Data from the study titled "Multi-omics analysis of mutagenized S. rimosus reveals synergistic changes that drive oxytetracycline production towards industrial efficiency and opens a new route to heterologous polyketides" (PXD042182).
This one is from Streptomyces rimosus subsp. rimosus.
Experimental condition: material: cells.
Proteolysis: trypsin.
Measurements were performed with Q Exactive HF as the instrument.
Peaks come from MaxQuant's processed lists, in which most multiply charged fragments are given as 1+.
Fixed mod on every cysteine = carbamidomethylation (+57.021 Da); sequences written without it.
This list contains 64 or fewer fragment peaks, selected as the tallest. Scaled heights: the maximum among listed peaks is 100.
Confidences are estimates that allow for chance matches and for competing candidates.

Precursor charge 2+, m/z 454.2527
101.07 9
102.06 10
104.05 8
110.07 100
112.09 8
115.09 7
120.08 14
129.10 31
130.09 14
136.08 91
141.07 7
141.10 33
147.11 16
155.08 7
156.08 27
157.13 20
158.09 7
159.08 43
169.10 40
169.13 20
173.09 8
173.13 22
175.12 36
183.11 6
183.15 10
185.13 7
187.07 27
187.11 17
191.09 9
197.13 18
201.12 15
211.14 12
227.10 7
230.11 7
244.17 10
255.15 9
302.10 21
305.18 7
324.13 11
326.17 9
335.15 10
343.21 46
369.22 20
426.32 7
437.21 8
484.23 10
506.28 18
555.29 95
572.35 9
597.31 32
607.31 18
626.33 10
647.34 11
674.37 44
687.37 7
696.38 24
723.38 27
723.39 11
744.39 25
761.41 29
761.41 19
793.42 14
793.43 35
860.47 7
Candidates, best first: {"ALPAPDPAR": "secure"}
Calculated mass: 906.4923 Da | Precursor error: -1.6 ppm | Explained intensity: 19% | Bond coverage: 5 of 8 | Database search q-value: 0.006 | Source protein: Tyrocidine synthase 3 (tycC3, A0ABY3YY77) | Residues: 1943-1951 | Precursor neutral mass: 906.491 Da | Stretches of unproven order: A1-L2, P5-D6, P7-A8
Assignments: 175.12 y(1), 343.21 y(3), 555.29 y(5), 626.33 y(6), 723.38 y(7), 185.13 b(2), 158.09 y(1)-NH3, 157.13 a(2), 112.09 immonium R-NH3